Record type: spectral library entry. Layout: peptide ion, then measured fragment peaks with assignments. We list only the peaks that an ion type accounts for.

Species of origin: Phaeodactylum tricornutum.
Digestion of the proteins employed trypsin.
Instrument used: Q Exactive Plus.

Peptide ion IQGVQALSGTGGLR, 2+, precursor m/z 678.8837
'101.071','12' "Q immonium"
'158.091','5' "y1-NH3"
'175.118','20' "y1"
'186.086','12' "QG internal"
'214.154','5' "a2"
'225.122','21' "b2-NH3"
'228.133','5' "VQ internal"
'242.148','61' "b2"
'282.143','4' "b3-NH3"
'285.154','26' "QGV internal"
'299.169','62' "b3"
'356.190','8' "GVQA internal"
'370.243','15' "a4"
'398.238','8' "b4"
'402.244','7' "y4"
'413.214','5' "QGVQ internal"
'471.260','5' "y10-H2O++"
'560.312','23' "y6"
'613.333','12' "y13-H2O++"
'647.343','58' "y7"
'760.426','45' "y8"
'831.463','55' "y9"
'941.513','7' "y10-H2O"
'942.495','15' "y10-NH3"
'959.520','77' "y10"
'1058.586','11' "y11"
'1098.585','5' "y12-NH3"
'1115.610','100' "y12"
'1226.641','5' "y13-NH3"
Est. probability: 99%

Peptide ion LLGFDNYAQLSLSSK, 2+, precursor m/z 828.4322
'120.081','100' "F immonium"
'129.102','38' "y1-H2O"
'130.086','9' "y1-NH3"
'136.075','36' "Y immonium"
'147.112','18' "y1"
'173.128','18' "LS-CO internal"
'183.113','8' "LS-H2O internal"
'199.180','43' "a2"
'201.123','47' "LS internal"
'227.175','19' "b2"
'234.144','19' "y2"
'284.196','14' "b3"
'321.176','14' "y3"
'521.293','12' "y5"
'634.376','13' "y6"
'833.472','22' "y8"
'996.531','9' "y9"
'1225.601','12' "y11"
'1429.697','14' "y13"
Est. probability: 99%

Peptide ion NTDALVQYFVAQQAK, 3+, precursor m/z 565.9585
'120.080','100' "F immonium"
'129.101','36' "y1-H2O"
'130.085','10' "y1-NH3"
'136.075','96' "Y immonium"
'143.117','36' "VA-CO internal"
'147.112','15' "y1"
'157.133','7' "AL-CO internal"
'171.111','8' "VA internal"
'185.127','8' "AL internal"
'188.102','7' "a2"
'200.102','12' "AQ internal"
'201.122','10' "y2-NH3"
'216.096','14' "b2"
'218.148','7' "y2"
'300.153','10' "DAL internal"
'328.160','8' "AQQ internal"
'329.181','10' "y3-NH3"
'346.206','9' "y3"
'402.159','15' "b4"
'457.238','11' "y4-NH3"
'474.264','7' "y4"
'515.243','15' "b5"
'545.300','38' "y5"
'644.367','29' "y6"
'791.432','20' "y7"
'954.500','11' "y8"
Est. probability: 90%

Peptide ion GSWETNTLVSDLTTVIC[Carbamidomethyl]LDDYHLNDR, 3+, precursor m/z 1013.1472
'215.137','10' "TL internal"
'216.096','24' "TN internal"
'274.118','10' "SW internal"
'299.134','10' "TNT-H2O internal"
'302.132','10' "VSD internal"
'313.127','40' "b3-H2O"
'317.141','13' "TNT internal"
'329.180','13' "NTL internal"
'331.136','11' "b3"
'404.186','26' "y3"
'517.270','34' "y4"
'543.216','11' "b5-H2O"
'654.328','28' "y5"
'660.781','10' "y10++"
'817.389','60' "y6"
'932.415','38' "y7"
'1047.446','41' "y8"
'1160.524','35' "y9"
'1303.524','10' "y10-NH3"
'1320.555','91' "y10"
'1433.637','87' "y11"
'1434.642','100' "y11 13C"
'1633.763','26' "y13"
'1734.808','26' "y14"
'2049.945','13' "y17"
'2050.942','20' "y17 13C"
Est. probability: 99%

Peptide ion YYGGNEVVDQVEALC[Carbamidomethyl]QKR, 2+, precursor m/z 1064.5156
'175.118','46' "y1"
'244.092','19' "NE internal"
'299.137','34' "a2"
'327.131','14' "b2"
'343.159','14' "NEV internal"
'358.135','14' "GGNE internal"
'538.192','11' "b5-NH3"
'591.300','27' "y4"
'667.234','12' "b6-NH3"
'684.260','15' "b6"
'704.388','18' "y5"
'766.302','15' "b7-NH3"
'775.421','40' "y6"
'783.330','14' "b7"
'901.439','12' "y16++"
'904.463','50' "y7"
'1003.537','36' "y8"
'1114.557','16' "y9-NH3"
'1131.590','54' "y9"
'1229.589','11' "y10-NH3"
'1246.617','100' "y10"
'1328.660','10' "y11-NH3"
'1345.688','98' "y11"
'1444.755','44' "y12"
'1573.794','14' "y13"
'1801.881','15' "y16"
Est. probability: 99%

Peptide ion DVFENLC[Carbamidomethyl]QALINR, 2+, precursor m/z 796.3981
'120.081','100' "F immonium"
'175.119','30' "y1"
'187.107','52' "a2"
'200.139','8' "NL-CO internal"
'215.102','42' "b2"
'228.134','7' "NL internal"
'244.093','7' "EN internal"
'249.122','14' "FE-CO internal"
'272.135','10' "y2-NH3"
'277.117','34' "FE internal"
'289.161','42' "y2"
'360.133','6' "C[Carbamidomethyl]QA internal"
'362.170','15' "b3"
'391.160','24' "FEN internal"
'402.245','35' "y3"
'491.212','7' "b4"
'504.244','5' "FENL internal"
'515.329','25' "y4"
'586.368','30' "y5"
'588.228','5' "b5-NH3"
'605.254','5' "b5"
'697.400','7' "y6-NH3"
'701.311','5' "b6-NH3"
'714.425','28' "y6"
'718.339','8' "b6"
'857.433','8' "y7-NH3"
'874.455','81' "y7"
'987.540','37' "y8"
'1084.557','6' "y9-NH3"
'1101.583','52' "y9"
'1213.607','9' "y10-NH3"
'1230.625','28' "y10"
'1377.694','13' "y11"
Est. probability: 99%